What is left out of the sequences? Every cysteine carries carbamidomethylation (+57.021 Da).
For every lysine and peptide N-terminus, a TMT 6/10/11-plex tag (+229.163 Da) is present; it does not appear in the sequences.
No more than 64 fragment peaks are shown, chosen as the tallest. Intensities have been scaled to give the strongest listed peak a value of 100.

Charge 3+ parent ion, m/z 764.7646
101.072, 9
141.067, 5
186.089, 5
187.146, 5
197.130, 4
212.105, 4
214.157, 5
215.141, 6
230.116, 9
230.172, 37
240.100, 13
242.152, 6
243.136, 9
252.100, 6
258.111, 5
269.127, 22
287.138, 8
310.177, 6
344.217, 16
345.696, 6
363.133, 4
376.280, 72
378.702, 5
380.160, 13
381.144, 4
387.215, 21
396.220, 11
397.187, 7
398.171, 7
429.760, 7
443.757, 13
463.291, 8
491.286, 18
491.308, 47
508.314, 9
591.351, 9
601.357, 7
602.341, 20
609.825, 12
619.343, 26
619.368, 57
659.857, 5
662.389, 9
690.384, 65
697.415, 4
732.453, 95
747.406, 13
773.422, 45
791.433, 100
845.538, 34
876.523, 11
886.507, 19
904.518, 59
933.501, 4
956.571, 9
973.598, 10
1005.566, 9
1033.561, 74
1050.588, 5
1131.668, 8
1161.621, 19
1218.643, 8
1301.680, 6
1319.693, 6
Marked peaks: 101.07 is Q immonium | 186.09 is int(QG) | 187.15 is int(TL-CO) | 197.13 is int(TL-H2O) | 212.11 is int(TQ-H2O) | 214.16 is int(QI-CO) | 215.14 is int(TL) | 230.12 is int(TQ) | 230.17 is tag ion | 240.10 is int(EQ-H2O) | 242.15 is int(QI) | 243.14 is int(LE) | 258.11 is int(EQ) | 269.13 is int(QGT-H2O) | 287.14 is int(QGT) | 344.22 is b1+ | 376.28 is y1+ | 463.29 is a2+ | 491.29 is b2+ | 491.31 is y2+ | 591.35 is a3+ | 601.36 is y3-H2O+ | 602.34 is y3-NH3+ | 619.34 is b3+ | 619.37 is y3+ | 662.39 is a4+ | 690.38 is b4+ | 732.45 is y4+ | 773.42 is b5-H2O+ | 791.43 is b5+ | 845.54 is y5+ | 876.52 is a6+ | 886.51 is b6-H2O+ | 904.52 is b6+ | 956.57 is y6-NH3+ | 973.60 is y6+ | 1005.57 is a7+ | 1033.56 is b7+ | 1131.67 is y8+ | 1161.62 is b8+ | 1218.64 is b9+ | 1301.68 is b10-H2O+ | 1319.69 is b10+
Likeliest peptide: NFQATLEQGTQILQDK (0.99)
Modified residues: only the fixed ones
Intensity explained: 86%
Cleavages seen: 15 of 15
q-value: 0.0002
Source protein: Alanine--tRNA ligase (alaS, Q24UT2)
Protein's organism: Desulfitobacterium hafniense
Order taken from the database: none

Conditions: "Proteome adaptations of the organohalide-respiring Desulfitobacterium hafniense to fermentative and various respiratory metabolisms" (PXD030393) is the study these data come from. Species sampled: Desulfitobacterium hafniense DCB-2. Sample details: strain: DCB-2; material: cells; extract: OFF-Gel peptide fraction; fraction: 02. Proteolytic enzyme: trypsin. The peptide ions were fragmented by HCD; the mass spectrometer was Orbitrap Fusion Lumos.